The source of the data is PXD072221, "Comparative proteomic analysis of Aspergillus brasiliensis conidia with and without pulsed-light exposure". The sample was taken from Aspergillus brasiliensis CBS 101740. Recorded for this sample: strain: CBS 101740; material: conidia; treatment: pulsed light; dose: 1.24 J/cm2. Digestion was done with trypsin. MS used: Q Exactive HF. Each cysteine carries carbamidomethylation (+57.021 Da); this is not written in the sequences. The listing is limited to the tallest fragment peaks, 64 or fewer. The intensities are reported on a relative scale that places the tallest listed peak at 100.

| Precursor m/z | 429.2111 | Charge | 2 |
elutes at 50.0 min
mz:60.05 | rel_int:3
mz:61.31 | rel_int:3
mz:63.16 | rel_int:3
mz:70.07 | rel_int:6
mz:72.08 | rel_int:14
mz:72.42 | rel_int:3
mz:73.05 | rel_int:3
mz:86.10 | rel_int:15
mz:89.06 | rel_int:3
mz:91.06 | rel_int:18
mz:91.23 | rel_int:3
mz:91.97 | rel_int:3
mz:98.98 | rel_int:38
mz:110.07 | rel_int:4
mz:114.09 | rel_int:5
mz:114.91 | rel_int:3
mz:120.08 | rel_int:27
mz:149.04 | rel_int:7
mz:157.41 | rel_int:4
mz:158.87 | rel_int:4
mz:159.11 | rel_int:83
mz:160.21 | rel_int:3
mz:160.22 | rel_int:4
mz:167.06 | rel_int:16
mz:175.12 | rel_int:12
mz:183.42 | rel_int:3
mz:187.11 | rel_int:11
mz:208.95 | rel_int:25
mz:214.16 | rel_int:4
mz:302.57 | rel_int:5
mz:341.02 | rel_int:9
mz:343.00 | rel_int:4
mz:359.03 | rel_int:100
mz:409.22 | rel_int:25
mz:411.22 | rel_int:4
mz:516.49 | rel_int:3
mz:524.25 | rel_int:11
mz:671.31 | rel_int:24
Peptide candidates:
1) SVFDSFR	95%
PTMs: none; Chemical formula: C39H56N10O12; Calculated monoisotopic mass: 856.4079 Da; Intensity explained: 41%; Bond coverage: 4 of 6; Protein match: AB hydrolase-1 domain-containing protein (ASPBRDRAFT_49006, A0A1L9U3X5); Residues: 141-147; Measured neutral mass: 856.408 Da
Peak labels:
y1: 175.12
y3: 409.22
y4: 524.25
y5: 671.31
b2: 187.11
a1: 60.05
a2: 159.11
imm(V): 72.08
imm(F): 120.08